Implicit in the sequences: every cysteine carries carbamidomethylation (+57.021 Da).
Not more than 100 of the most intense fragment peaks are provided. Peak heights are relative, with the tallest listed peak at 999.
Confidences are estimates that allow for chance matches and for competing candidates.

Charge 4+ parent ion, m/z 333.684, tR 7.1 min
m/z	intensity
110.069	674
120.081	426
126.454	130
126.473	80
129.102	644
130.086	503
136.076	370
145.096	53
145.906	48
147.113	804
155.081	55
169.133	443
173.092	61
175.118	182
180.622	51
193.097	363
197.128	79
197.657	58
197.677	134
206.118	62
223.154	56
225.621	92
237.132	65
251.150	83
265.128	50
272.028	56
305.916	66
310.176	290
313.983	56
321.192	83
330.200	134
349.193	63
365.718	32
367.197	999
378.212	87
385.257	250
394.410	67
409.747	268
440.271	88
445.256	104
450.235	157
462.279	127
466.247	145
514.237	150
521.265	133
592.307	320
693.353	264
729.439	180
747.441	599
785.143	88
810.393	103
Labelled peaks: imm. H = 110.069; y1-H2O = 129.102; y1-NH3 = 130.086; imm. Y = 136.076; int. TA-CO = 145.096; y1 = 147.113; int. TA-H2O = 155.081; int. PV-CO = 169.133; int. TA = 173.092; int. PV = 197.128; int. HL-CO = 223.154; int. HL = 251.150; y2 = 310.176; b6-NH3++ = 330.200; b7-NH3++ = 365.718; y3 = 367.197; b8++ = 409.747; b4-NH3 = 445.256; y4-CH4SO = 450.235; b4 = 462.279; y4 = 514.237; y6-CH4SO = 592.307; y7-CH4SO = 693.353; b7-H2O = 729.439
Best hit: KPVHLTAAM(+15.99)GYK - 99%
Bonds covered: 5 of 11
Organism: Sordaria macrospora
Residues the ladder does not order: K1-H4, L5-A8

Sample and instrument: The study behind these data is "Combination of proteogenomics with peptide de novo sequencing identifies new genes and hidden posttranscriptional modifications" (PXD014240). The sample analysed here came from Sordaria macrospora. Sample conditions: strain: R19027 (wild type); genotype: wild type; genome: PRJNA391581; material: mycelium; time: 7 days; medium: BMM liquid medium; method: trypsin digestion, pH 8. Proteolysis was carried out with trypsin.